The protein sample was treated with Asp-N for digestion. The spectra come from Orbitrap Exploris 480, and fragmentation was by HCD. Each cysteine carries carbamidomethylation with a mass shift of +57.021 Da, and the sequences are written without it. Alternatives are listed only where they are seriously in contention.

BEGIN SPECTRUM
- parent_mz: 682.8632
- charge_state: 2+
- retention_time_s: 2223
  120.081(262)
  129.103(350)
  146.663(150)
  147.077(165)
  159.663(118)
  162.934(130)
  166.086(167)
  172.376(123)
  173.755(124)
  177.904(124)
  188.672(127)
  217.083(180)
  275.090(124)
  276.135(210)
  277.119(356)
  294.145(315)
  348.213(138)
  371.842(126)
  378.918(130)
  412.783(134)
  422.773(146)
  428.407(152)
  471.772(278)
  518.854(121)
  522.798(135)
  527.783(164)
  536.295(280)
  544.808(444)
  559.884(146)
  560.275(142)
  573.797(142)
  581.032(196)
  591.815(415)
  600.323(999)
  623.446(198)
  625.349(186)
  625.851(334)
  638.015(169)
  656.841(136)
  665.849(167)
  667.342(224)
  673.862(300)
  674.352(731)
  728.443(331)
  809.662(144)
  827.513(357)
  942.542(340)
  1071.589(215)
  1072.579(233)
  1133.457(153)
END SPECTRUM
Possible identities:
- DRIKSKVDEQF - near certain
Mods: none
Formula: C59H97N17O20
Bond coverage: 6 of 10
Peak annotations: 166.09 [y_1+]; 294.15 [y_2+]; 625.35 [y_10++]; 728.44 [b_6+]; 827.51 [b_7+]; 942.54 [b_8+]; 471.77 [b_8++]; 1071.59 [b_9+]; 536.30 [b_9++]; 600.32 [b_10++]; 276.14 [y_2-H2O+]; 277.12 [y_2-NH3+]; 527.78 [b_9-NH3++]; 591.82 [b_10-NH3++]; 673.86 [parent-H2O++]; 674.35 [parent-NH3++]; 120.08 [Imm-F]